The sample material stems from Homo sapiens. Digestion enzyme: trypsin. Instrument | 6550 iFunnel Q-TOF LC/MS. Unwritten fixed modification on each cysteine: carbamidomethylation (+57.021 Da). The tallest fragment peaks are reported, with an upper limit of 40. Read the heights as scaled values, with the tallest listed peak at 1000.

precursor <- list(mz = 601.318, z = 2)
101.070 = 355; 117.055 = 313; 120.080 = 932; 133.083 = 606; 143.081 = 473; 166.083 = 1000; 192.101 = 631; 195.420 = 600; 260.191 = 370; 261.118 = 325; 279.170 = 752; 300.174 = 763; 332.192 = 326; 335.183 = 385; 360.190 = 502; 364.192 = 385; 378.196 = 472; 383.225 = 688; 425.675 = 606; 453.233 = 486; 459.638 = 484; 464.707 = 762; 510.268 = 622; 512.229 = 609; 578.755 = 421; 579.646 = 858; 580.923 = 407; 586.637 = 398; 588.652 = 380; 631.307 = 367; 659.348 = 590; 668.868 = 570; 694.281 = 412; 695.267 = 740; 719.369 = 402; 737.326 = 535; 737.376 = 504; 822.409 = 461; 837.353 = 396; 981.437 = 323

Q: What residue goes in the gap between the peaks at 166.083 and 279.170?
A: The interval measures 113.087 and matches leucine or isoleucine (L/I), residue mass 113.084.

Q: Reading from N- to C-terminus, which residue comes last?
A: Phenylalanine (F).

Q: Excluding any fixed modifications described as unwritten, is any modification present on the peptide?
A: No, none to report.

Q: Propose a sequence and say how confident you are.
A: IWPYVYTLF
P(correct): 0.99
Runners-up: none in contention

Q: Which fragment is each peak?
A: Imm-F = 120.08 | y1 = 166.08 | y2 = 279.17 | b2 = 300.17 | PYV internal = 360.19 | YTL internal = 378.20 | b5 = 659.35 | PYVYTL internal = 737.38 | b6 = 822.41